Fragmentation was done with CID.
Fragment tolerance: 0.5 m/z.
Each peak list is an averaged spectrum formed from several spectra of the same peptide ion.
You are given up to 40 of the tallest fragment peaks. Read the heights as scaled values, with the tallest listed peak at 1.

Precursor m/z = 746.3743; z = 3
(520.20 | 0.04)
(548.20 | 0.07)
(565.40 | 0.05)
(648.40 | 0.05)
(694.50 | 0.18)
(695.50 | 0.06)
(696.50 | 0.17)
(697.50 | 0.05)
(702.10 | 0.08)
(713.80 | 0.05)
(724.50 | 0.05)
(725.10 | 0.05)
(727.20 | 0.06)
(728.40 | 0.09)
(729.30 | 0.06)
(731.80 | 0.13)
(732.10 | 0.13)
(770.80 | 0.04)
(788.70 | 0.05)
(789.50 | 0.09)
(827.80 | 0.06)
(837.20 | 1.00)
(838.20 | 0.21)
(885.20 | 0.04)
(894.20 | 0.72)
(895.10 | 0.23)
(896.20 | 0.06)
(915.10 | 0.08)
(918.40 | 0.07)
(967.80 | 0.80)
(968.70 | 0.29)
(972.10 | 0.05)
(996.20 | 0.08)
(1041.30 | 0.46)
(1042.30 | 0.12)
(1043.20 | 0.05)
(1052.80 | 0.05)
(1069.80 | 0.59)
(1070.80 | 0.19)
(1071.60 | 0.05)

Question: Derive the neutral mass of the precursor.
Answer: (m/z − 1.00728) × 3 = 2236.101 Da.

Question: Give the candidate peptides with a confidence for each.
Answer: VGFFNPIASEKEEGTRLDLD
Assignment confidence: very high

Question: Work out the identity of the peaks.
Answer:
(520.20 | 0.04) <none>
(548.20 | 0.07) <b5-NH3>
(565.40 | 0.05) <b5>
(648.40 | 0.05) <none>
(694.50 | 0.18) <y18+++>
(695.50 | 0.06) <none>
(696.50 | 0.17) <y12++>
(697.50 | 0.05) <none>
(702.10 | 0.08) <b19+++>
(713.80 | 0.05) <none>
(724.50 | 0.05) <none>
(725.10 | 0.05) <b13++>
(727.20 | 0.06) <none>
(728.40 | 0.09) <none>
(729.30 | 0.06) <none>
(731.80 | 0.13) <y13++>
(732.10 | 0.13) <none>
(770.80 | 0.04) <none>
(788.70 | 0.05) <none>
(789.50 | 0.09) <y7>
(827.80 | 0.06) <none>
(837.20 | 1.00) <y15++>
(838.20 | 0.21) <none>
(885.20 | 0.04) <none>
(894.20 | 0.72) <y16++>
(895.10 | 0.23) <none>
(896.20 | 0.06) <none>
(915.10 | 0.08) <none>
(918.40 | 0.07) <y8>
(967.80 | 0.80) <y17++>
(968.70 | 0.29) <none>
(972.10 | 0.05) <none>
(996.20 | 0.08) <b18++>
(1041.30 | 0.46) <y18++>
(1042.30 | 0.12) <none>
(1043.20 | 0.05) <none>
(1052.80 | 0.05) <none>
(1069.80 | 0.59) <y19++>
(1070.80 | 0.19) <none>
(1071.60 | 0.05) <none>